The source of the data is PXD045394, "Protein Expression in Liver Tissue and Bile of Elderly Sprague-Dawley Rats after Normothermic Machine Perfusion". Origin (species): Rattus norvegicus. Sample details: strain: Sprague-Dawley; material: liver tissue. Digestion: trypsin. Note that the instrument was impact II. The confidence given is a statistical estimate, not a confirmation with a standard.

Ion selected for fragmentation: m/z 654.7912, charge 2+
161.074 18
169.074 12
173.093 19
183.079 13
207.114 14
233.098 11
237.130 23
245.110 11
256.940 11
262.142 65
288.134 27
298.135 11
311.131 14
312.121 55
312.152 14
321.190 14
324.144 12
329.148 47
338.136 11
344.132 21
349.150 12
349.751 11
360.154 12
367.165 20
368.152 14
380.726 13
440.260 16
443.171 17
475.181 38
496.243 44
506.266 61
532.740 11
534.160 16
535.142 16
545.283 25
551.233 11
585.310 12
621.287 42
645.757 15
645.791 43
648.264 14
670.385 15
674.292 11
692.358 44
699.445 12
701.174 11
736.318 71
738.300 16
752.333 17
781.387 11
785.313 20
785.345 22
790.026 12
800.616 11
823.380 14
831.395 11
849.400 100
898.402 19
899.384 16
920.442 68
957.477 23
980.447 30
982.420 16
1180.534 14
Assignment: QAEMLDDLMDK
Reliability: high
Modified residues: none
Theoretical neutral mass: 1307.5737 Da
Precursor error: -4.5 ppm
Share of listed intensity explained: 44%
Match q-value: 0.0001
Protein: Adenylate kinase 2, mitochondrial (Ak2, P29410)
Organism: Rattus norvegicus
Residues the ladder does not order: A2-E3, L8-M9, D10-K11
Assignments:
183.079: b2-NH3
245.110: y2-NH3
262.142: y2
311.131: b3-H2O
312.121: b3-NH3
329.148: b3
360.154: y6-NH3 2+
506.266: y4
621.287: y5
645.791: p-H2O 2+
736.318: y6
785.313: b7-H2O
831.395: y7-H2O
849.400: y7
898.402: b8-H2O
899.384: b8-NH3
980.447: y8
1180.534: y10